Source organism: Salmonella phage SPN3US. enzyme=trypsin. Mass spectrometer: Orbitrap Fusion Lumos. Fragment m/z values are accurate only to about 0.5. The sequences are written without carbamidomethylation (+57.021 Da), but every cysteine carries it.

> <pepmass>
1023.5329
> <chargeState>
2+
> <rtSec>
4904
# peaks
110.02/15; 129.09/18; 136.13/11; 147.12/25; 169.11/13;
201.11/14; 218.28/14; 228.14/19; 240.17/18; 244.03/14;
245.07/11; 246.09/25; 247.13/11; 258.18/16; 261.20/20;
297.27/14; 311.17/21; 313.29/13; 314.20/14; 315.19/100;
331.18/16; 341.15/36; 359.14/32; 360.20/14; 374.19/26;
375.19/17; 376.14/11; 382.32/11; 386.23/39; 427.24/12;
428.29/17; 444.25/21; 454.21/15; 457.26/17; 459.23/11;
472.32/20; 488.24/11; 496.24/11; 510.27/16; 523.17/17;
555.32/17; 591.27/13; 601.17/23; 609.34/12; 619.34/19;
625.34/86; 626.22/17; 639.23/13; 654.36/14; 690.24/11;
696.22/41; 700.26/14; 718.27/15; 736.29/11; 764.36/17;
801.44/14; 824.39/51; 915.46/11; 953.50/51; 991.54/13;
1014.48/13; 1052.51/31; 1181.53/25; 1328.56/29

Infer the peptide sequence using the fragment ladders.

Taking the precursor at m/z 1023.5329 with its charge of 2+, we get a neutral mass of 2045.051 Da.

From the C-terminus, the y series, with water plus one proton (19.018) as its origin:
y1 147.12: +128.10 = K/Q
y2 218.28: +71.16 = A
y3 315.19: +96.91 = P
y4 386.23: +71.04 = A
y5 457.26: +71.03 = A
y7 625.34: +168.08 = a gap (could be A + P, in either order)
y8 696.22: +70.88 = A
y? 824.39: +128.17 = a gap (could be K/Q, or A + G, in either order)
y? 953.50: +129.11 = E
y? 1052.51: +99.01 = V
y? 1181.53: +129.02 = E
y? 1328.56: +147.03 = F
MH+ - last y ion: 717.50 = a gap, left open

b ladder as read from the N-terminus, with a proton (1.007) as the base:
b? 246.09: +245.08 = a gap (could be M + N, in either order)
b? 359.14: +113.05 = L/I
b? 472.32: +113.18 = L/I
b? 619.34: +147.02 = tentatively F, or M(+15.99)
b? 718.27: +98.93 = V

From these steps alone: (245.08 Da)LL(147.02 Da)VFEVE(128.17 Da)A(168.08 Da)AAPA(K/Q). I and L are not distinguished.

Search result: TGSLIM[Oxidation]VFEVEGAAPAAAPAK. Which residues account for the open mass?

TGS accounts for the 245.08 gap (calc. 245.101).
M[Oxidation] accounts for the 147.02 gap (calc. 147.035).
GA accounts for the 128.17 gap (calc. 128.059).
PA accounts for the 168.08 gap (calc. 168.090).
Calculated mass 2045.050 Da; observed 2045.051 Da.

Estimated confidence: very strong, 99%
Assignments:
y1 +K: 147.12
y2 +A: 218.28
y3 +P: 315.19
y4 +A: 386.23
y5 +A: 457.26
y7 +PA: 625.34
y8 +A: 696.22
y10 +GA: 824.39
y11 +E: 953.50
y12 +V: 1052.51
y13 +E: 1181.53
y14 +F: 1328.56
b3 +TGS: 246.09
b4 +L: 359.14
b5 +I: 472.32
b6 +M[Oxidation]: 619.34
b7 +V: 718.27
y1-H2O: 129.09
y2-NH3: 201.11
y3-H2O: 297.27
y6-H2O: 510.27
b3-H2O: 228.14
b4-H2O: 341.15
b5-H2O: 454.21
b7-H2O: 700.26
a4: 331.18
a5: 444.25
a6 or y13²⁺: 591.27
prec-H2O²⁺: 1014.48
y7 M+1: 626.22